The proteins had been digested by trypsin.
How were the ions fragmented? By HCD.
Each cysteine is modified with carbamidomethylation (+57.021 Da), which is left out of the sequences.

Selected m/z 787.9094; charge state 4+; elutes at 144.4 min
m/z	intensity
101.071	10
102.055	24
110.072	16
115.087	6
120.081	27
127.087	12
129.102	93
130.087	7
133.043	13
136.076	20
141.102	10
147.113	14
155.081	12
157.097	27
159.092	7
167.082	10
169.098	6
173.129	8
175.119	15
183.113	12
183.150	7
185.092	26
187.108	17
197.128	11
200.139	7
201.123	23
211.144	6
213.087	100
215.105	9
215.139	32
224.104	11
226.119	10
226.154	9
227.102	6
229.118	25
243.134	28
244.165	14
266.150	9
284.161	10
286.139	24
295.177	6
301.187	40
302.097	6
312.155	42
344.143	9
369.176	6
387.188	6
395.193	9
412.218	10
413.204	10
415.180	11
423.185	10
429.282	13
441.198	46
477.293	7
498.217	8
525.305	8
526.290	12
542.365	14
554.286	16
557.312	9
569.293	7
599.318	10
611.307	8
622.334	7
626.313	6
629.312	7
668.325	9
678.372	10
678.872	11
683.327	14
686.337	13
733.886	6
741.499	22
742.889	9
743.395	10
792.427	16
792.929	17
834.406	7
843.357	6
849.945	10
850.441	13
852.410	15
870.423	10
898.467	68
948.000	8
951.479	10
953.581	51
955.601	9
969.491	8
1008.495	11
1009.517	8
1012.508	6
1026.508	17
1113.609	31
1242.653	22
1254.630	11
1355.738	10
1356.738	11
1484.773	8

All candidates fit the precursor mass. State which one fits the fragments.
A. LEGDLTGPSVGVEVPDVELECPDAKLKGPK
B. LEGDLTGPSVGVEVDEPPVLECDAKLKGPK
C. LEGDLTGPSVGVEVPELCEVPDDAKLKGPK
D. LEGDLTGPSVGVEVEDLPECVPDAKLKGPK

Answer: A, LEGDLTGPSVGVEVPDVELECPDAKLKGPK.

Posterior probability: 99%
Peak assignments:
147.113 y1+
244.165 y2+
301.187 y3+
429.282 y4+
542.365 y5+
741.499 y7+
953.581 y9+
477.293 y9++
1113.609 y10+
557.312 y10++
1242.653 y11+
1355.738 y12+
678.372 y12++
1484.773 y13+
742.889 y13++
792.427 y14++
849.945 y15++
898.467 y16++
599.318 y16+++
948.000 y17++
243.134 b2+
415.180 b4+
629.312 b6+
686.337 b7+
870.423 b9+
969.491 b10+
1026.508 b11+
1254.630 b13+
129.102 y1-H2O+
130.087 y1-NH3+
226.154 y2-H2O+
284.161 y3-NH3+
733.886 y13-H2O++
611.307 b6-H2O+
668.325 b7-H2O+
852.410 b9-H2O+
951.479 b10-H2O+
1008.495 b11-H2O+
215.139 a2+
387.188 a4+
286.139 int(GDL)
302.097 int(EGD)
312.155 int(VPD)
344.143 int(DVE)
412.218 int(PDAK)
441.198 int(EVPD)
525.305 int(PDAKL)
554.286 int(PDVEL)
569.293 int(PSVGVE)
683.327 int(PDVELE)
102.055 Imm-E
133.043 Imm-C(cam)
678.872 y12++ iso1
743.395 y13++ iso1
792.929 y14++ iso1
850.441 y15++ iso1
1356.738 y12+ iso1